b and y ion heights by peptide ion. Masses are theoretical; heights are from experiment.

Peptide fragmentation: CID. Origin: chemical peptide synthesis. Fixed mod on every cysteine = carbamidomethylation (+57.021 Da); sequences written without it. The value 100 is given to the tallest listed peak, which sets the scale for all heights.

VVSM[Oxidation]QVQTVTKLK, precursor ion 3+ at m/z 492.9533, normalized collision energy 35
(147.113,1%) "y1",(199.144,6%) "b2",(245.173,1%) "y4++",(260.197,1%) "y2",(286.176,1%) "b3",(294.708,1%) "y5++",(345.231,1%) "y6++",(388.292,1%) "y3",(409.261,1%) "y7++",(433.212,1%) "b4",
(458.795,1%) "y8++",(489.340,1%) "y4",(522.824,1%) "y9++",(561.270,1%) "b5",(588.408,1%) "y5",(596.342,2%) "y10++",(609.332,1%) "b11++",(639.858,100%) "y11++",(660.339,1%) "b6",(665.874,1%) "b12++",
(689.392,6%) "y12++",(689.456,6%) "y6",(788.397,1%) "b7",(817.514,1%) "y7",(889.445,1%) "b8",(916.583,1%) "y8",(988.513,1%) "b9",(1044.641,1%) "y9",(1089.561,1%) "b10",(1217.656,1%) "b11"

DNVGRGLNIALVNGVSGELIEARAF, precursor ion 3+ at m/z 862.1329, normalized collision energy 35
(297.156,2%) "y5++",(300.148,3%) "b6++",(329.146,2%) "b3",(386.167,1%) "b4",(393.224,22%) "y3",(410.240,3%) "y7++",(464.262,18%) "y4",(470.254,7%) "b9++",(503.272,2%) "y9++",(505.773,5%) "b10++",
(542.268,3%) "b5",(562.315,9%) "b11++",(593.304,36%) "y5",(596.322,6%) "y11++",(599.290,8%) "b6",(611.849,16%) "b12++",(697.381,36%) "b14++",(706.388,30%) "y6",(712.374,8%) "b7",(731.388,27%) "y14++",
(746.915,23%) "b15++",(787.930,5%) "y15++",(790.431,38%) "b16++",(819.472,24%) "y7",(826.417,22%) "b8",(883.463,12%) "b18++",(939.501,22%) "b9",(940.005,22%) "b19++",(948.515,9%) "y8",(993.555,9%) "y19++",
(996.547,71%) "b20++",(1005.536,16%) "y9",(1010.538,10%) "b10",(1022.065,6%) "y20++",(1061.069,49%) "b21++",(1092.568,28%) "y10",(1096.587,73%) "b22++",(1123.622,12%) "b11",(1128.627,6%) "y22++",(1174.638,100%) "b23++",
(1178.161,5%) "y23++",(1191.637,10%) "y11",(1210.156,14%) "b24++",(1222.690,9%) "b12",(1248.658,3%) "y12",(1336.733,5%) "b13",(1362.701,2%) "y13",(1393.755,1%) "b14",(1461.770,3%) "y14",(1492.823,1%) "b15",
(1574.854,1%) "y15",(1579.855,1%) "b16",(1636.877,1%) "b17",(1645.891,1%) "y16"

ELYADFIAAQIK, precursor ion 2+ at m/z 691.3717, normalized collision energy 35
(243.134,7%) "b2",(260.197,10%) "y2",(322.211,1%) "y6++",(388.255,43%) "y3",(395.745,1%) "y7++",(406.197,7%) "b3",(453.258,1%) "y8++",(459.293,80%) "y4",(477.234,5%) "b4",(488.777,1%) "y9++",
(530.330,100%) "y5",(570.308,28%) "y10++",(592.261,11%) "b5",(626.850,2%) "y11++",(643.414,54%) "y6",(739.330,13%) "b6",(790.482,49%) "y7",(852.414,21%) "b7",(905.509,85%) "y8",(923.451,29%) "b8",
(976.546,52%) "y9",(994.488,15%) "b9",(1122.547,10%) "b10",(1139.609,33%) "y10",(1235.631,12%) "b11",(1252.694,1%) "y11"

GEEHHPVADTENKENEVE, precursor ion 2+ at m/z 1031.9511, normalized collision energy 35
(316.114,1%) "b3",(453.173,6%) "b4",(486.712,1%) "b9++",(490.214,1%) "y4",(537.236,1%) "b10++",(546.246,1%) "y9++",(590.232,31%) "b5",(619.257,1%) "y5",(639.278,1%) "y11++",(658.779,1%) "b12++",
(687.284,1%) "b6",(688.812,1%) "y12++",(722.826,1%) "b13++",(737.339,1%) "y13++",(747.352,4%) "y6",(786.353,13%) "b7",(787.348,6%) "b14++",(805.868,3%) "y14++",(844.369,6%) "b15++",(857.390,12%) "b8",
(861.395,6%) "y7",(874.398,13%) "y15++",(908.890,30%) "b16++",(938.919,12%) "y16++",(958.424,100%) "b17++",(972.417,29%) "b9",(990.437,4%) "y8",(1003.440,2%) "y17++",(1073.465,3%) "b10",(1091.485,17%) "y9",
(1202.507,12%) "b11",(1206.512,5%) "y10",(1277.549,7%) "y11",(1316.550,5%) "b12",(1376.618,2%) "y12",(1444.645,7%) "b13",(1473.670,40%) "y13",(1573.688,1%) "b14",(1610.729,7%) "y14",(1687.731,1%) "b15"

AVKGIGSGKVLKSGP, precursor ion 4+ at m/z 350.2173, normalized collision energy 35
(116.071,1%) "y1",(150.108,1%) "b3++",(171.113,8%) "b2",(173.092,1%) "y2",(178.618,1%) "b4++",(235.160,2%) "b5++",(243.494,1%) "y7+++",(251.155,1%) "y5++",(260.124,1%) "y3",(263.671,1%) "b6++",
(266.833,1%) "b9+++",(291.512,8%) "y9+++",(299.208,1%) "b3",(299.855,1%) "b10+++",(300.689,9%) "y6++",(307.187,1%) "b7++",(310.519,24%) "y10+++",(335.698,1%) "b8++",(337.550,1%) "b11+++",(356.229,2%) "b4",
(364.737,1%) "y7++",(367.221,1%) "y12+++",(380.248,1%) "b12+++",(388.219,5%) "y4",(399.745,1%) "b9++",(409.259,1%) "b13+++",(409.919,100%) "y13+++",(428.266,2%) "b14+++",(442.942,57%) "y14+++",(449.279,1%) "b10++",
(465.274,79%) "y10++",(469.313,10%) "b5",(501.303,6%) "y5",(505.821,1%) "b11++",(521.816,1%) "y11++",(526.335,2%) "b6",(550.327,8%) "y12++",(569.869,1%) "b12++",(600.372,2%) "y6",(613.367,1%) "b7",
(613.385,1%) "b13++",(614.375,1%) "y13++",(670.388,1%) "b8",(728.466,1%) "y7",(785.488,1%) "y8",(798.483,1%) "b9",(1010.636,1%) "b11"

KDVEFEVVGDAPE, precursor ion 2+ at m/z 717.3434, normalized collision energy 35
(244.129,1%) "b2",(245.113,51%) "y2",(316.150,8%) "y3",(343.198,3%) "b3",(424.213,1%) "b7++",(431.177,1%) "y4",(472.240,4%) "b4",(488.199,15%) "y5",(502.258,1%) "b9++",(559.772,1%) "b10++",
(587.267,31%) "y6",(595.290,2%) "b11++",(619.309,10%) "b5",(643.817,20%) "b12++",(686.336,10%) "y7",(748.351,9%) "b6",(815.378,8%) "y8",(847.420,36%) "b7",(946.488,53%) "b8",(962.447,7%) "y9",
(1003.509,3%) "b9",(1091.489,2%) "y10",(1118.536,16%) "b10",(1189.573,100%) "b11",(1190.558,43%) "y11",(1286.626,1%) "b12",(1305.584,1%) "y12"

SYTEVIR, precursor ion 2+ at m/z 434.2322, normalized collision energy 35
(175.119,4%) "y1",(251.103,40%) "b2",(288.203,5%) "y2",(309.184,4%) "y5++",(352.150,6%) "b3",(387.271,5%) "y3",(390.716,2%) "y6++",(481.193,2%) "b4",(516.314,12%) "y4",(580.261,5%) "b5",
(617.362,100%) "y5",(693.345,3%) "b6",(780.425,1%) "y6"

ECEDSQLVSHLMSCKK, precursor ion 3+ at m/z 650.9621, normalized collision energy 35
(218.123,1%) "y3++",(261.639,1%) "y4++",(275.208,2%) "y2",(290.081,3%) "b2",(327.159,2%) "y5++",(383.701,5%) "y6++",(419.123,2%) "b3",(435.238,2%) "y3",(452.231,7%) "y7++",(495.747,49%) "y8++",
(522.270,9%) "y4",(534.150,4%) "b4",(545.281,49%) "y9++",(593.246,5%) "b10++",(601.823,23%) "y10++",(621.182,8%) "b5",(653.311,2%) "y5",(665.852,18%) "y11++",(709.368,57%) "y12++",(715.308,1%) "b12++",
(749.241,2%) "b6",(758.824,10%) "b13++",(766.882,83%) "y13++",(831.403,100%) "y14++",(838.839,3%) "b14++",(862.325,5%) "b7",(902.887,9%) "b15++",(903.454,6%) "y7",(911.418,5%) "y15++",(961.393,1%) "b8",
(990.486,1%) "y8",(1048.425,1%) "b9",(1089.554,1%) "y9",(1185.484,1%) "b10",(1516.641,1%) "b13"

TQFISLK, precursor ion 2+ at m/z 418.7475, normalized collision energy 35
(147.113,1%) "y1",(230.114,42%) "b2",(260.197,1%) "y2",(304.194,1%) "y5++",(347.229,9%) "y3",(368.224,3%) "y6++",(377.182,7%) "b3",(460.313,10%) "y4",(490.266,3%) "b4",(577.298,1%) "b5",
(607.381,100%) "y5",(690.382,1%) "b6",(735.440,2%) "y6"

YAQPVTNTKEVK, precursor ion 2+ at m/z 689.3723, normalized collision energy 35
(235.108,4%) "b2",(246.181,4%) "y2",(363.166,10%) "b3",(375.224,1%) "y3",(410.232,1%) "y7++",(460.219,1%) "b4",(502.264,1%) "b9++",(503.319,1%) "y4",(508.293,9%) "y9++",(559.287,2%) "b5",
(566.785,1%) "b10++",(572.322,4%) "y10++",(604.366,2%) "y5",(607.841,5%) "y11++",(616.320,1%) "b11++",(660.335,1%) "b6",(718.409,3%) "y6",(774.378,1%) "b7",(819.457,10%) "y7",(875.426,1%) "b8",
(918.525,4%) "y8",(1003.521,1%) "b9",(1015.578,100%) "y9",(1132.563,9%) "b10",(1143.637,1%) "y10",(1214.674,1%) "y11",(1231.632,5%) "b11"